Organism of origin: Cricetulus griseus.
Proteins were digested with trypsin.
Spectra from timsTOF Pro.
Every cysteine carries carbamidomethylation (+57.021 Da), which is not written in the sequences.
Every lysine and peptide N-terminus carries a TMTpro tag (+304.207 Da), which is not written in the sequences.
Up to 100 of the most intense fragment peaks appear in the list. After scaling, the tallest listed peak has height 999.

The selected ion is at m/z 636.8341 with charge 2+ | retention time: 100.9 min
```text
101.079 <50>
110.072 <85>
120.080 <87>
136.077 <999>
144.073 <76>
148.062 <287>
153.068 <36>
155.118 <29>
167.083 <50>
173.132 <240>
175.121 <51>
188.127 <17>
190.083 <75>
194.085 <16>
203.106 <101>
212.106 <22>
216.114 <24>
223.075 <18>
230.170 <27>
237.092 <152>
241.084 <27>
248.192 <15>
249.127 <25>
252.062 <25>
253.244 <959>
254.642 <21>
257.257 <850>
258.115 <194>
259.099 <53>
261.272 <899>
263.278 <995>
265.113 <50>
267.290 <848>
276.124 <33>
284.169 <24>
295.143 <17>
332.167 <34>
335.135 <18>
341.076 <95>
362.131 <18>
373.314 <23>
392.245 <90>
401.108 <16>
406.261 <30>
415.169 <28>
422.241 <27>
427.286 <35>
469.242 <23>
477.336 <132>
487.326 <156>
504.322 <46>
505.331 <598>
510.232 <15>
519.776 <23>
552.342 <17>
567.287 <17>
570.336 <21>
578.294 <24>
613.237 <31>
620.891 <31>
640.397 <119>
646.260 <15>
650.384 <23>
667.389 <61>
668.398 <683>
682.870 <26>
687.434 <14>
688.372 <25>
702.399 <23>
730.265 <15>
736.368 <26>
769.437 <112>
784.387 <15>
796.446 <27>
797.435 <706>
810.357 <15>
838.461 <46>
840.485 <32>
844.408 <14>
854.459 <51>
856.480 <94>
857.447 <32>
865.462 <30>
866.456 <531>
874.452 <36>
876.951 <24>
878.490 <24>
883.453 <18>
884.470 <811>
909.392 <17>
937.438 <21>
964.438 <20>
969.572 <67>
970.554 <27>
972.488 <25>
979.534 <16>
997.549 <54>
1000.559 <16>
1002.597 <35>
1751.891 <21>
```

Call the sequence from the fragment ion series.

The precursor's neutral mass is 1271.654 Da, given m/z 636.8341 and charge 2+.

b ions, from the N-terminus, starting at a proton (1.007):
b1 392.245: +391.238 = S with the terminal +304.21
b2 505.331: +113.086 = L/I
b3 668.398: +163.067 = Y
b4 797.435: +129.037 = E
b5 884.470: +87.035 = S
b6 997.549: +113.079 = L/I
Going from the last b ion to the whole peptide (MH+ minus water): 257.10 = possibly A + W, or C(+57.02) + P, or E + Q (order not shown)

Sequence with mass gaps: SLYESL(257.10 Da). I and L are not distinguished.

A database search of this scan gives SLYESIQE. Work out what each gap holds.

257.10 Da is QE, whose residues add up to 257.101.
Peptide mass: 1271.657 Da (calculated).

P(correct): 99%
Labelled peaks: 136.077 (imm. Y), 148.062 (y1+), 276.124 (y2+), 392.245 (b1+), 477.336 (a2+), 487.326 (b2-H2O+), 505.331 (b2+), 640.397 (a3+), 650.384 (b3-H2O+), 668.398 (b3+), 769.437 (a4+), 797.435 (b4+), 856.480 (a5+), 866.456 (b5-H2O+), 884.470 (b5+), 979.534 (b6-H2O+), 997.549 (b6+)